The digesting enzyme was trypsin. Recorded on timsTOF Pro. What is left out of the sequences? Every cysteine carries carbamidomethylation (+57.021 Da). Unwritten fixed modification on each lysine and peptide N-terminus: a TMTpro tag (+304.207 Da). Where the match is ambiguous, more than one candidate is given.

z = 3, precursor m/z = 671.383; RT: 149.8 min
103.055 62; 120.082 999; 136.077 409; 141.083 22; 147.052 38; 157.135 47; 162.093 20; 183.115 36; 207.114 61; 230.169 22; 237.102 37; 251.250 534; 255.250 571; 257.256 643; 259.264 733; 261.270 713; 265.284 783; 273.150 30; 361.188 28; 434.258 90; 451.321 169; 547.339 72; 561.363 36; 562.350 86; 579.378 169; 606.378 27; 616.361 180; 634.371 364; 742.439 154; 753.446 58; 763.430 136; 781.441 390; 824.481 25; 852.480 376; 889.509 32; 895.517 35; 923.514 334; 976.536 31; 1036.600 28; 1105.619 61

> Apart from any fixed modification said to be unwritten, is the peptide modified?
No, nothing to report.

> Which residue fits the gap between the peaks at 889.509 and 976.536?
Between the peaks lies a gap of 87.027, matching serine (S), for which the residue mass is 87.032.

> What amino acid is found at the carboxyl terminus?
Lysine, symbol K.

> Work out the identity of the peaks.
451.321 = y1 +K, 579.378 = y2 +Q, 742.439 = y3 +Y, 889.509 = y4 +F, 976.536 = y5 +S, 616.361 = y8 2+ +AAL, 434.258 = b1 +E, 547.339 = b2 +L, 634.371 = b3 +S, 781.441 = b4 +F, 852.480 = b5 +A, 923.514 = b6 +A, 1036.600 = b7 +L, 562.350 = y2-NH3, 763.430 = b4-H2O, 1105.619 = b8-H2O, 606.378 = a3, 753.446 = a4, 824.481 = a5, 895.517 = a6, 120.082 = F immonium, 136.077 = Y immonium

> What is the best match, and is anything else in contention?
ELSFAALSFYQK 99%

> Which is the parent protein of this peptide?
Fatty acid synthase (Fasn, G3GXD7), residues 2407 to 2418 (not unique: other genes encoding it, 1).

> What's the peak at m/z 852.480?
Peak m/z 852.480 -> b5: the first 5 residues (ELSFA), charge 1+.